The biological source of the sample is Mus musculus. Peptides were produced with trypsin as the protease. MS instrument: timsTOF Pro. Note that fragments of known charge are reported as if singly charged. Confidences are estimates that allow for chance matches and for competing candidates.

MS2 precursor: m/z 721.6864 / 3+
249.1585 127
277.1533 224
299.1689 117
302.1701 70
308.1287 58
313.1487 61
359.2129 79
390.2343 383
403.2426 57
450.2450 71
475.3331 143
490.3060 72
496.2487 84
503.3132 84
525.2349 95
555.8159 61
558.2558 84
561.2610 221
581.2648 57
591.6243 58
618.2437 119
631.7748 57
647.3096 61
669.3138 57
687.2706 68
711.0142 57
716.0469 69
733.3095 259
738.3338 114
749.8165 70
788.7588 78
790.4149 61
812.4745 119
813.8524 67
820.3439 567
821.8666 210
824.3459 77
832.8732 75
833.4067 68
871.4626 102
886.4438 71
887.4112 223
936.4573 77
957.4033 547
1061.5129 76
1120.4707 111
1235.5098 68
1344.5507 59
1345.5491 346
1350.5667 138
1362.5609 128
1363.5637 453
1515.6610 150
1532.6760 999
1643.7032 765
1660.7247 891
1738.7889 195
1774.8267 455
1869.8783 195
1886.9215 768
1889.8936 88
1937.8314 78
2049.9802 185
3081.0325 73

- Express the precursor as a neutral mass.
  Taking the proton mass 1.00728 off the m/z and then multiplying by 3 gives 2162.037 Da.

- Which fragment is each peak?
  561.26,y(5)
733.31,y(7)
820.34,y(8)
957.40,y(9)
1120.47,y(10)
1362.56,y(12)
738.33,y(13)++
1532.68,y(14)
1660.72,y(15)
887.41,y(16)++
1886.92,y(17)
2049.98,y(18)
277.15,b(2)
390.23,b(3)
503.31,b(4)
1344.55,y(12)-H2O
1345.55,y(12)-NH3
1515.66,y(14)-NH3
1643.70,y(15)-NH3
821.87,y(15)-H2O++
1869.88,y(17)-NH3
249.16,a(2)
299.17,int(LQG)

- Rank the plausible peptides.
  LYLLQGIQNYHSGN[+0.9840]GEEAR
Conf.: 0.95

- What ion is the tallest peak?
  The peak at m/z 1532.6760 comes from y(14), that is, the last 14 residues (GIQNYHSGNGEEAR), charge 1+.

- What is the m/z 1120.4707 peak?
  The signal at m/z 1120.4707 is annotated y(10): the last 10 residues (YHSGNGEEAR), charge 1+.

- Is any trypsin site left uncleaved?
  The peptide contains none.